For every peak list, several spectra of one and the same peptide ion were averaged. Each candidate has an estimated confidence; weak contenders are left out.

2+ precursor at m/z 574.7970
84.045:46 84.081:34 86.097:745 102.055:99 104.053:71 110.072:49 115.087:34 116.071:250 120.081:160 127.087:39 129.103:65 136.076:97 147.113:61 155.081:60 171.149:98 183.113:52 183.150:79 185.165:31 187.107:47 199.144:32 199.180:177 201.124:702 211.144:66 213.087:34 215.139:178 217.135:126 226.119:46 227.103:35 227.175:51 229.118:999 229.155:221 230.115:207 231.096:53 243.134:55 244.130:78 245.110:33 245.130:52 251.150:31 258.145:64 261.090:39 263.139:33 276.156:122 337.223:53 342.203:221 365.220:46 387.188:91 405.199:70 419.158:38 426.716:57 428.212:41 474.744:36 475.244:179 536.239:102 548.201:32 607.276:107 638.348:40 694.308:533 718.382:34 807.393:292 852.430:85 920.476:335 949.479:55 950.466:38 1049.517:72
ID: VELISAMEEK [0.99]
Mods: none | Share of listed intensity explained: 66% | Cleavages seen: 9 of 9 | Species: Escherichia coli
Peak labels: 84.05 [immonium E-H2O]; 84.08 [immonium K-NH3]; 86.10 [immonium L/I]; 102.06 [immonium E]; 104.05 [immonium M]; 129.10 [y1-H2O]; 147.11 [y1]; 199.18 [LI-CO internal]; 201.12 [a2]; 215.14 [EL-CO internal]; 227.18 [LI internal]; 229.12 [b2]; 243.13 [EL internal]; 258.15 [y2-H2O]; 261.09 [ME internal]; 276.16 [y2]; 342.20 [b3]; 387.19 [y3-H2O]; 405.20 [y3]; 419.16 [SAME internal]; 536.24 [y4]; 607.28 [y5]; 694.31 [y6]; 807.39 [y7]; 920.48 [y8]; 1049.52 [y9]

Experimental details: Organism: Escherichia coli. MS/MS fragmentation: HCD.